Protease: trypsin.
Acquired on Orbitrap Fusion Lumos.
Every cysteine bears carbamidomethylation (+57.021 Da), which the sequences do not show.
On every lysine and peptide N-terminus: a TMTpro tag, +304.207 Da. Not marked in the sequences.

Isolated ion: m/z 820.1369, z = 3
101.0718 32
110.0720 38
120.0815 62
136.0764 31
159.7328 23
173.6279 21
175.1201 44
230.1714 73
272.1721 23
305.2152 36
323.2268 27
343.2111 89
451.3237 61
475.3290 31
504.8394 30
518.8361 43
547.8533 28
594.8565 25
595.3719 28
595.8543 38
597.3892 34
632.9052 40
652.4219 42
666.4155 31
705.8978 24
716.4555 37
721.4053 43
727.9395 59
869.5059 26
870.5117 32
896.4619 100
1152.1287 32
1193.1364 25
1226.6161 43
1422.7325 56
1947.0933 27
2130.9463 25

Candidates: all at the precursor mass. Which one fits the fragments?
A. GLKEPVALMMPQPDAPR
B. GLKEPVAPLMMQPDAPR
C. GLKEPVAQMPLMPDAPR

GLKEPVAQMPLMPDAPR, choice C. Matched b and y ions by option: 8 for A, 8 for B and 10 for C.

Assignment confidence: high
Peak annotations:
101.0718: imm(Q)
175.1201: y(1)
272.1721: y(2)
305.2152: cleaved tag
343.2111: y(3)
475.3290: b(2)
518.8361: b(4)++
652.4219: b(7)++
716.4555: b(8)++
896.4619: y(8)
1226.6161: y(11)
1422.7325: y(13)